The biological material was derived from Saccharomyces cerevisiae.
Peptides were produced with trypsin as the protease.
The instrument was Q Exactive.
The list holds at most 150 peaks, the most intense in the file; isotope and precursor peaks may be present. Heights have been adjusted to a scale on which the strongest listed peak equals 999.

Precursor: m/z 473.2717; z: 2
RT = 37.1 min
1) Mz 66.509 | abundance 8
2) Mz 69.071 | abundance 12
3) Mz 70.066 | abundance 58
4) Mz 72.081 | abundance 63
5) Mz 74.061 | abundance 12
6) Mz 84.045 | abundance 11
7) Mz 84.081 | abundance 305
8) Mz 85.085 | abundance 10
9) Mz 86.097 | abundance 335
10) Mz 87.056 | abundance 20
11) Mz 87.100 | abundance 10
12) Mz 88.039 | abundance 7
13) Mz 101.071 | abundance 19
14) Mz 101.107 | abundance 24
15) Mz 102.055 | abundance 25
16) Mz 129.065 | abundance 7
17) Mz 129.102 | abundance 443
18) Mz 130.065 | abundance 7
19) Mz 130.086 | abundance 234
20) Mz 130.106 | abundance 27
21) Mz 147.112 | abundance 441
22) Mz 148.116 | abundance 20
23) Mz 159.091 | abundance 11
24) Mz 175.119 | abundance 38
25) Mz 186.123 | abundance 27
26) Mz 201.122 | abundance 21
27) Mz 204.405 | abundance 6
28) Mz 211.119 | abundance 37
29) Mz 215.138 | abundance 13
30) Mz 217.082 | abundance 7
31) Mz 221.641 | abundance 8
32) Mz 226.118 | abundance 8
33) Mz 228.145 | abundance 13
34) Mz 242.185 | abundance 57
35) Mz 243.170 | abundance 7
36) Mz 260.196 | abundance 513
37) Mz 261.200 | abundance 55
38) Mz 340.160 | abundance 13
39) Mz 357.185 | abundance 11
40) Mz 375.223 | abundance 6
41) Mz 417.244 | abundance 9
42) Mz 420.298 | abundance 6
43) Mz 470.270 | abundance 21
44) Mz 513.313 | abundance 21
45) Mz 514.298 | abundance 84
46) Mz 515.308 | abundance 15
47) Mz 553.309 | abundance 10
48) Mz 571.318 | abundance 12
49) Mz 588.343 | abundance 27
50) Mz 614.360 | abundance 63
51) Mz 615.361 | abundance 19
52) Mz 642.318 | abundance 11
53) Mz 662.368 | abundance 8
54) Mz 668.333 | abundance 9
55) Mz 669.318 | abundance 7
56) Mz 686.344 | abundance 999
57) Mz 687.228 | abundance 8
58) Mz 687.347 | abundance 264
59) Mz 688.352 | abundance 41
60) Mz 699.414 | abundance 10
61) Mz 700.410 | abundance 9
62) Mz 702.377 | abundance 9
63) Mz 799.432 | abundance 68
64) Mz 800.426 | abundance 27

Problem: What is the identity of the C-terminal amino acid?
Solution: Lysine, i.e. K.

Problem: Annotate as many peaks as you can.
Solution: 74.061 T immonium; 84.045 E-H2O immonium; 84.081 K-NH3 immonium; 85.085 K-NH3 immonium M+1; 86.097 L/I immonium; 87.100 L/I immonium M+1; 88.039 D immonium; 101.107 K immonium; 102.055 E immonium; 129.102 y1-H2O; 130.086 y1-NH3; 130.106 y1-H2O M+1; 147.112 y1; 148.116 y1 M+1; 211.119 b2-NH3; 215.138 IT internal; 217.082 TD internal; 228.145 b2; 242.185 y2-H2O; 243.170 y2-NH3; 260.196 y2; 261.200 y2 M+1; 340.160 b3-NH3; 357.185 b3; 375.223 y3; 470.270 b4; 553.309 b5-H2O; 571.318 b5; 668.333 b6-H2O; 669.318 b6-NH3; 686.344 b6; 687.347 b6 M+1; 688.352 b6 M+2; 799.432 b7

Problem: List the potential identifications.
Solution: AREITDIK
Confidence: 99%